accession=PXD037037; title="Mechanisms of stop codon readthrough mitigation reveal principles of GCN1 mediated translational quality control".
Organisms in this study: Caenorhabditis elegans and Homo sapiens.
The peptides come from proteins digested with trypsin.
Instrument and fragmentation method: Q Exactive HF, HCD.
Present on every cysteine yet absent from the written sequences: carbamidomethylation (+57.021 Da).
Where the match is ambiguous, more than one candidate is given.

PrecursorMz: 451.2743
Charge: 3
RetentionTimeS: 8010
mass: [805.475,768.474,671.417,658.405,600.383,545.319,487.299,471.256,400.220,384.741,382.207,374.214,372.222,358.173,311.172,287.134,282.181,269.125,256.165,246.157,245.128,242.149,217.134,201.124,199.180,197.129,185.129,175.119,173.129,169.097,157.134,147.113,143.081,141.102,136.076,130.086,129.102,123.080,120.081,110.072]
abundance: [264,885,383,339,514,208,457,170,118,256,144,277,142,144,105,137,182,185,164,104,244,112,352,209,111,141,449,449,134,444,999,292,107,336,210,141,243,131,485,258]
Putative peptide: AIAASGIPALLQAR
Probability: 99%
Mods: none
Monoisotopic mass: 1350.7983 Da
Cleavages seen: 10 of 13
Protein's organism: Caenorhabditis elegans
Cleavage: one end was not made by the enzyme
Order not shown by the fragments: A1-I2, A4-G6
Peaks accounted for: a2 157.134, y7 768.474, y5 600.383, y4 487.299, y1 175.119, b2 185.129, internal PA 169.097, y6 671.417, internal PA-CO 141.102, y3 374.214, y7 2+ 384.741, internal IPA 282.181, b6 471.256, b3 256.165, internal AASG 287.134, internal LQ 242.149, internal AA 143.081, y2 246.157